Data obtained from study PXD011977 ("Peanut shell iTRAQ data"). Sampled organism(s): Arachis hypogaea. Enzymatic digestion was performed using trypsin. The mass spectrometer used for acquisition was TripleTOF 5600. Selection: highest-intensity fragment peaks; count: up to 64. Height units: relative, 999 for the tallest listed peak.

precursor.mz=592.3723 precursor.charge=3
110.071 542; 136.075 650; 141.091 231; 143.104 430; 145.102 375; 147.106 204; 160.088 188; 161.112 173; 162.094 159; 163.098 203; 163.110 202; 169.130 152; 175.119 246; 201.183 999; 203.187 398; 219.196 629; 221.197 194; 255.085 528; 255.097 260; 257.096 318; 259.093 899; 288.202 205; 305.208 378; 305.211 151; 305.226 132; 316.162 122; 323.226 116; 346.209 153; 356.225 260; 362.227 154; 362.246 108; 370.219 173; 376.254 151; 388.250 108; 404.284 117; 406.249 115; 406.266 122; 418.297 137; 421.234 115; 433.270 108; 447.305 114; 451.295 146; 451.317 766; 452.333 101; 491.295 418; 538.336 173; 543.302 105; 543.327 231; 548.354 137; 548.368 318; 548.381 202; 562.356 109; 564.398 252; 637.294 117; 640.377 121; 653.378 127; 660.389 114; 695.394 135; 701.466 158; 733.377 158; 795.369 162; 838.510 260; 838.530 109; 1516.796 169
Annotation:
imm H: 110.071
imm Y: 136.075
intact tag: 305.211
b_4^2: 370.219
b_1: 406.266
y_1: 451.317
b_2: 543.327
y_2: 548.368
b_3: 640.377
b_5: 838.510
Putative peptide: [iTRAQ8plex]-THPVVIYLPK[iTRAQ8plex]
Est. probability: 99%
Mods: an iTRAQ 8-plex tag on the N-terminus and an iTRAQ 8-plex tag on K10
Calculated mass: 1774.0967 Da
Precursor mass error: -0.9 ppm
Intensity explained: 21%
Bonds covered: 7 of 9
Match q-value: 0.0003
Protein: Cleft lip and palate transmembrane protein (Ahy_B08g089096, A0A444XXJ6)
Order taken from the database: I6-L8